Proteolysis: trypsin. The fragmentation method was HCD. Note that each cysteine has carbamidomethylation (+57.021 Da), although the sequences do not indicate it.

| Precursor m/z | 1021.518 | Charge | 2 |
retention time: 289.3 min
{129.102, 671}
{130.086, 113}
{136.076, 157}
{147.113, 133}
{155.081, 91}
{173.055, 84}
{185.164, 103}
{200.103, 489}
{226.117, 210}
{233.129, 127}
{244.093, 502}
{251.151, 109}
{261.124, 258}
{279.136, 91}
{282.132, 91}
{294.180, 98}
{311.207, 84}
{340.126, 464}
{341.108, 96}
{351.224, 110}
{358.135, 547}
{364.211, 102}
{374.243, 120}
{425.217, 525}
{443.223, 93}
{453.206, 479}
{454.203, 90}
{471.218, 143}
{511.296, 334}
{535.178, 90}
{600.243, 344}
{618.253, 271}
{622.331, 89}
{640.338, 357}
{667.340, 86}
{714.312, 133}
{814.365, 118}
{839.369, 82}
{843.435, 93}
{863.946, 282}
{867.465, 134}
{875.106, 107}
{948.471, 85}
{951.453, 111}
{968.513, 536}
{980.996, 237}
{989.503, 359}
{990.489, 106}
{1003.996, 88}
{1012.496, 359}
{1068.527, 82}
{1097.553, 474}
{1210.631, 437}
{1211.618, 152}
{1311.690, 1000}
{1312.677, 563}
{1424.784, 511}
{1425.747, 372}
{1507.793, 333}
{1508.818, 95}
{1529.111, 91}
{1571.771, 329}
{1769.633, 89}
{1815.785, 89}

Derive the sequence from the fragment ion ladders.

For precursor m/z 1021.518 and charge 2+: neutral mass 2041.021 Da.

y ladder from the C-terminus, baseline water + proton = 19.018:
y1 147.113: +128.095 = K
y3 374.243: +227.130 = a gap that fits A + R, or L/I + N, or Q + V (order open)
y4 511.296: +137.053 = H
y5 640.338: +129.042 = E
y7 867.465: +227.127 = a gap that fits A + R, or L/I + N, or Q + V (order open)
y8 968.513: +101.048 = T
y9 1097.553: +129.040 = E
y10 1210.631: +113.078 = L/I
y11 1311.690: +101.059 = T
y12 1424.784: +113.094 = L/I
The gap from the last y ion to the whole peptide (MH+) is 617.24, which corresponds to residues left unassigned

b ladder, starting at 1.007 for a proton, read from the N-terminus:
b2 244.093: +243.086 = a gap that fits D + Q, or E + N, or G + W (order open)
b3 358.135: +114.042 = N
b4 471.218: +113.083 = L/I
b5 618.253: +147.035 = M(+15.99)

These steps get as far as [243.086 Da]NLM[Oxidation]LTLET[227.127 Da]EH[227.130 Da]K, leaving the gaps open. L stands for leucine or isoleucine, which have the same mass.

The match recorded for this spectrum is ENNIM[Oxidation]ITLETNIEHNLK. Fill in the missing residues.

- EN: calculated 243.086, observed 243.086
- NI: calculated 227.127, observed 227.127
- NL: calculated 227.127, observed 227.130
Calculated mass 2041.015 Da; observed 2041.021 Da.

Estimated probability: 99%
Explained peaks:
147.113,y1
374.243,y3
511.296,y4
640.338,y5
867.465,y7
968.513,y8
1097.553,y9
1210.631,y10
1311.690,y11
1424.784,y12
244.093,b2
358.135,b3
471.218,b4
618.253,b5
948.471,b16^2
129.102,y1-18
130.086,y1-17
622.331,y5-18
340.126,b3-18
341.108,b3-17
453.206,b4-18
600.243,b5-18
667.340,b6-64
714.312,b6-17
814.365,b7-18
443.223,a4
1012.496,prec-18^2
233.129,internal IM[Oxidation]-28
261.124,internal IM[Oxidation]